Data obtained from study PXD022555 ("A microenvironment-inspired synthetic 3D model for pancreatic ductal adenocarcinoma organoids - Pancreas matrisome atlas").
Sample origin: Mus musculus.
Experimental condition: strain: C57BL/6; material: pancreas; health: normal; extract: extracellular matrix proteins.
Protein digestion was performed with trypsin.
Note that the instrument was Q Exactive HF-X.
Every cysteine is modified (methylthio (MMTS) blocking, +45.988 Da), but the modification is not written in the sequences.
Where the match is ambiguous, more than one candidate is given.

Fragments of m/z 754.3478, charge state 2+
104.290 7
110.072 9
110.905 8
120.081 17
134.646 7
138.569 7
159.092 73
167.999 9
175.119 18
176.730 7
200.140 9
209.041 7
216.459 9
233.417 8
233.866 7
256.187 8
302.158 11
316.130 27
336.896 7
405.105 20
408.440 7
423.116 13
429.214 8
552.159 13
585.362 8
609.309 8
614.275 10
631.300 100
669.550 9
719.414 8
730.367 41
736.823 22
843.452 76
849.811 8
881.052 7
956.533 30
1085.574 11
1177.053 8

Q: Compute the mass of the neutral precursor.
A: First m/z − 1.00728, then × 2: 1506.681 Da.

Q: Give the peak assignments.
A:
  175.119 y_1 +R
  631.300 y_5
  730.367 y_6 +V
  843.452 y_7 +L
  956.533 y_8 +I
  1085.574 y_9 +E
  423.116 b_3 +CSW
  552.159 b_4 +E
  614.275 y_5-NH3
  405.105 b_3-H2O
  209.041 a_2
  316.130 WE internal
  429.214 WEI internal
  159.092 imm(W)

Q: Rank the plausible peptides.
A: {"CSWEILVPNMNR": "secure, 99%"}

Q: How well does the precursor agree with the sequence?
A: Computed m/z 754.3464, giving +1.9 ppm error.

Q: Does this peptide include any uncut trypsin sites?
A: No.

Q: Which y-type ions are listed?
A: y1, y5, y6, y7, y8 and y9.